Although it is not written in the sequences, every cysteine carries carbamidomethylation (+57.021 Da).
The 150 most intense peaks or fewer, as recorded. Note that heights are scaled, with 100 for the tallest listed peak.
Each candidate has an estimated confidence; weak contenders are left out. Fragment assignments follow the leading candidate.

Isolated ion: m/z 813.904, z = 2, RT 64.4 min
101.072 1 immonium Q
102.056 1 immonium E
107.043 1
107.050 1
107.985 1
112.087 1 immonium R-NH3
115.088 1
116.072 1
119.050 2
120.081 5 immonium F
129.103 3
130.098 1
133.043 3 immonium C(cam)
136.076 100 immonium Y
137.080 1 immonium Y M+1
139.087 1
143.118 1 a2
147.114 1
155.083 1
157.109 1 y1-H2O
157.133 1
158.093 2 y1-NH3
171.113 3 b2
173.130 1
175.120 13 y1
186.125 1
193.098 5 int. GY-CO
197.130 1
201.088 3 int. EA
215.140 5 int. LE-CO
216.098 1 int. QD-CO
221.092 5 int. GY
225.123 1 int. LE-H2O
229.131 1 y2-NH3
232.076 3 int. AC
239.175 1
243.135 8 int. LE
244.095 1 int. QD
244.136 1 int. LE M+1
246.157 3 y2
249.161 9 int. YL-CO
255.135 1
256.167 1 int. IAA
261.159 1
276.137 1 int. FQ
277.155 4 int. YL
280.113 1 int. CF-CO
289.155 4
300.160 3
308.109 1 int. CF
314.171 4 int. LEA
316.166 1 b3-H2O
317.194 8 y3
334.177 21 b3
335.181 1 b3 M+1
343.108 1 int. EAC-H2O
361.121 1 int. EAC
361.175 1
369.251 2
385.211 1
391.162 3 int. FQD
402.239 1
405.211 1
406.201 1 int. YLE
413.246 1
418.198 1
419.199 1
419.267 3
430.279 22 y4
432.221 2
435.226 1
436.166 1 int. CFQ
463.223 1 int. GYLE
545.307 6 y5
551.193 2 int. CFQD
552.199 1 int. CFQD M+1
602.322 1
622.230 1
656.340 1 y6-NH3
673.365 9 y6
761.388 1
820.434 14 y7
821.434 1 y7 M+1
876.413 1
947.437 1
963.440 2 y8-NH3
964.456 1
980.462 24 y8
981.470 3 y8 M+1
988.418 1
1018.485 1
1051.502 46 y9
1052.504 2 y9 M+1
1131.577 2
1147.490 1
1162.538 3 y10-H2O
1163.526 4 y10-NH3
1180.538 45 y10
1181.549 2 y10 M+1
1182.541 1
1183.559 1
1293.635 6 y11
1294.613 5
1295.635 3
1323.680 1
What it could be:
1. LGYLEACFQDIAAR (almost certain, 99%)
Theoretical neutral mass: 1625.7872 Da; Cleavages seen: 12 of 13; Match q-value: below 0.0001; Neutral mass: 1625.793 Da

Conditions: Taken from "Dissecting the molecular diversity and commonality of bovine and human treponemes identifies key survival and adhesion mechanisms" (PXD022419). The sample: material: cell pellet. Proteins were cut into peptides with trypsin. Instrument: Q Exactive.